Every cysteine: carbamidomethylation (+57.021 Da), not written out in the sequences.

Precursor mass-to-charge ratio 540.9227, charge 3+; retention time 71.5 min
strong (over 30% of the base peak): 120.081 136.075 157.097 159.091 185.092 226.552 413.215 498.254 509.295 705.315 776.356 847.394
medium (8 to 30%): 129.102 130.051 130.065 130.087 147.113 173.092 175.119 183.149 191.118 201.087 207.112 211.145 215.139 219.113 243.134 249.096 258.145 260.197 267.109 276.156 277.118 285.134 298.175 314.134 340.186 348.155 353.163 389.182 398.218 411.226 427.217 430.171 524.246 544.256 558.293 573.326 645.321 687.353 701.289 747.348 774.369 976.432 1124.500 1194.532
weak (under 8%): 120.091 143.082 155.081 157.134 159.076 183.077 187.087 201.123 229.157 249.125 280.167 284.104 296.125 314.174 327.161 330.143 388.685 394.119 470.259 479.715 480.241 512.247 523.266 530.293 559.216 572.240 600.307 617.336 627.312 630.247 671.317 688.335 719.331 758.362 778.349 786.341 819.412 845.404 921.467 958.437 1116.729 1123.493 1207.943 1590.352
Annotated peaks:
- y1 +K, 147.11
- y2 +E, 276.16
- y3 +H, 413.22
- y3++, 207.11
- y5 +YE, 705.32
- y5++, 353.16
- y6 +A, 776.36
- y6++, 388.69
- y7 +A, 847.39
- y8 +E, 976.43
- y9 +F, 1123.49
- y10 +A, 1194.53
- b2 +SP, 185.09
- b3 +L, 298.18
- b4 +E, 427.22
- b5 +A, 498.25
- b6 +F, 645.32
- b7 +E, 774.37
- b8 +A, 845.40
- y1-H2O, 129.10
- y1-NH3, 130.09
- y2-H2O, 258.15
- y4-H2O, 524.25
- y8-H2O, 958.44
- y8-H2O++, 479.72
- b3-H2O, 280.17
- b5-H2O, 480.24
- b6-H2O, 627.31
- a2, 157.10
- a5, 470.26
- int(AA), 143.08
- int(EA-CO), 173.09
- int(EA-H2O), 183.08
- int(PL-CO), 183.15
- int(AF-CO), 191.12
- int(EA), 201.09
- int(PL), 211.15
- int(LE-CO), 215.14
- int(AF), 219.11
- int(LE), 243.13
- int(EH-H2O), 249.10
- int(FE-CO), 249.13
- int(EH), 267.11
- int(FE), 277.12
- int(EAF-H2O), 330.14
- int(PLE), 340.19
- int(EAF), 348.16
- int(PLEA), 411.23
- int(YEH), 430.17
- int(PLEAF), 558.29
- int(YEHE), 559.22
- F immonium, 120.08
- Y immonium, 136.08
- y9 13C, 1124.50
Likeliest peptide: SPLEAFEAAYEHEK (high, 98%)
Modified residues: none | Elemental formula: C73H105N17O25 | Precursor mass error: -0.3 ppm | Matched intensity: 65% | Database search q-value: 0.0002 | From protein: Ferritin (CBS1_02215, A0ABX5QQD8) | Location: 81-94 | Species: Fervidobacterium changbaicum | Neutral mass: 1619.746 Da | Order not shown by the fragments: S1-P2, Y10-E11

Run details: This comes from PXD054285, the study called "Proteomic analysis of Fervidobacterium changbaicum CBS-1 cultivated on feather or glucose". The sample is from Fervidobacterium changbaicum. The peptides result from digestion with trypsin. Mass spectrometer used: Orbitrap Exploris 480.